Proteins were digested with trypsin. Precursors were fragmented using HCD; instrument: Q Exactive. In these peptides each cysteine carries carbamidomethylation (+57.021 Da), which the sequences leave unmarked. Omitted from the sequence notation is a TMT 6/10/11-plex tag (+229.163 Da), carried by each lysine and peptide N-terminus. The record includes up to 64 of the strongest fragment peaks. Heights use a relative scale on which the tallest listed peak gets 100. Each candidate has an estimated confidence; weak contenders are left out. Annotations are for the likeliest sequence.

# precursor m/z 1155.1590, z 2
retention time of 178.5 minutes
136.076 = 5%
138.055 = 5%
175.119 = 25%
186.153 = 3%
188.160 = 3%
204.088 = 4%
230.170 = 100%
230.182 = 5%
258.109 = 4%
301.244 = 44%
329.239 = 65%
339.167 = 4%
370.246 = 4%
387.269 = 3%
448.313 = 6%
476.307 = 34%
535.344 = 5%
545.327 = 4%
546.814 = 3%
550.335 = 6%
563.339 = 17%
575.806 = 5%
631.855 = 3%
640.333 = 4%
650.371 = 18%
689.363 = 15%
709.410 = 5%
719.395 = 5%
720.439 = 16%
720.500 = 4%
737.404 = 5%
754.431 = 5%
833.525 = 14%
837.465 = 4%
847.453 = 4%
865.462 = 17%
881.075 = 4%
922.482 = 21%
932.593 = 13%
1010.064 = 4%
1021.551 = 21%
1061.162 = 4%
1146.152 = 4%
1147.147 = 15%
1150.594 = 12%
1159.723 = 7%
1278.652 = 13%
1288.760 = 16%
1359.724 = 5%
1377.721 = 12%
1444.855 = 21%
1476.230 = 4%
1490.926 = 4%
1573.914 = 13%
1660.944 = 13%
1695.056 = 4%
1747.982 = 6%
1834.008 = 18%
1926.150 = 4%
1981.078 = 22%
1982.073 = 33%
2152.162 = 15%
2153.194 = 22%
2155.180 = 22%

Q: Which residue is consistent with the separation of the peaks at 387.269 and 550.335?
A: gap=163.066; residue=tyrosine (Y); residue mass=163.063

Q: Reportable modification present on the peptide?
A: None.

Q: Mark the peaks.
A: imm(Y) = 136.08, y1+ = 175.12, whole tag = 230.17, internal-EQ = 258.11, a1+ = 301.24, b1+ = 329.24, y3-NH3+ = 370.25, y3+ = 387.27, a2+ = 448.31, b2+ = 476.31, a3+ = 535.34, b3-H2O+ = 545.33, y4+ = 550.34, b3+ = 563.34, b4+ = 650.37, a5+ = 709.41, b5-H2O+ = 719.40, y6+ = 720.44, b5+ = 737.40, y7+ = 833.53, a6+ = 837.47, b6-H2O+ = 847.45, b6+ = 865.46, b7+ = 922.48, y8+ = 932.59, b8+ = 1021.55, precursor-H2O++ = 1146.15, b9+ = 1150.59, y10+ = 1159.72, b10+ = 1278.65, y11+ = 1288.76, b11+ = 1377.72, y13+ = 1444.86, y17+ = 1834.01, y18+ = 1981.08, y18+ 13C = 1982.07

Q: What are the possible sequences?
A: VFSSSQGVEQVVLGLYIVR (0.99)

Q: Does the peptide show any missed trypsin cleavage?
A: No site was missed.

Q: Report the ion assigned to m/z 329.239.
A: The ion observed at m/z 329.239 is b1+. It represents the first residue (V), charge 1+.

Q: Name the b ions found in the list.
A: b1, b2, b3, b4, b5, b6, b7, b8, b9, b10 and b11.